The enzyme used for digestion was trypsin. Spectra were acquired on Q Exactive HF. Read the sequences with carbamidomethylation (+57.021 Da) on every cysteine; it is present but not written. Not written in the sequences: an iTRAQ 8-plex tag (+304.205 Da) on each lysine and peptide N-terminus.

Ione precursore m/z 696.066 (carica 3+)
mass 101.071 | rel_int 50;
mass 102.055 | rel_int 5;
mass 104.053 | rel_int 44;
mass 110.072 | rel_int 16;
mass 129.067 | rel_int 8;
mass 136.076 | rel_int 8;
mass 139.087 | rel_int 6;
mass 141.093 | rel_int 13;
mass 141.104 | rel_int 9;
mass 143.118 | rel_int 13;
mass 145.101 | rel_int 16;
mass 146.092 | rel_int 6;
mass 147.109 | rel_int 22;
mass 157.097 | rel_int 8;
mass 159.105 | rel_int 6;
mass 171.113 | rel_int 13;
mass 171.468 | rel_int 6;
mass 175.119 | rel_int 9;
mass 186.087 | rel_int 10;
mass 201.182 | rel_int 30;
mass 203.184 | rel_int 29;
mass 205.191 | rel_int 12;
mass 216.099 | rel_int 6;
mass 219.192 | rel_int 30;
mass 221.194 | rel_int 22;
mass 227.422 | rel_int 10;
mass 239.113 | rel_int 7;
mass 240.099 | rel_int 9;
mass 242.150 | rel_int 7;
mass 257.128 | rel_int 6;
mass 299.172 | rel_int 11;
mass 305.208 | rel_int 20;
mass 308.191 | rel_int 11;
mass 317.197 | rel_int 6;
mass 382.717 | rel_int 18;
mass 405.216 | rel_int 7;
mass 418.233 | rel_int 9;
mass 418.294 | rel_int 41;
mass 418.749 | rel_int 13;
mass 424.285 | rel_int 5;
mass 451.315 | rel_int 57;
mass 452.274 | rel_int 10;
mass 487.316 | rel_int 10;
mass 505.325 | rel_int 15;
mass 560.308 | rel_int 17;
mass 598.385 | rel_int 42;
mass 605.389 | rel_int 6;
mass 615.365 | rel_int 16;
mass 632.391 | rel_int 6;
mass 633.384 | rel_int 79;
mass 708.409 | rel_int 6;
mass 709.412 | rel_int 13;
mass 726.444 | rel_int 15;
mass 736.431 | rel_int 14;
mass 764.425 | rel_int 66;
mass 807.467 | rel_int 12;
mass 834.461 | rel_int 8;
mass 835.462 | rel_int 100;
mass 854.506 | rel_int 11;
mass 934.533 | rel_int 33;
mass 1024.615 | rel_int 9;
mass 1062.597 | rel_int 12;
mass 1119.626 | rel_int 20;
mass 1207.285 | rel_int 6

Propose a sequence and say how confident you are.
LSQMAVQGLQQFK
Probability: 99%
Lower-ranked matches: none in contention

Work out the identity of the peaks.
101.071 Q immonium, 104.053 M immonium, 143.118 internal-AV-CO, 171.113 internal-AV, 186.087 internal-QG, 216.099 internal-SQ, 242.150 internal-LQ, 299.172 internal-AVQ, 418.294 b1, 451.315 y1, 487.316 b2-H2O, 505.325 b2, 598.385 y2, 605.389 a3, 615.365 b3-H2O, 633.384 b3, 709.412 y3-NH3, 726.444 y3, 736.431 a4, 764.425 b4, 807.467 a5, 835.462 b5, 854.506 y4, 934.533 b6, 1024.615 y6, 1062.597 b7, 1119.626 b8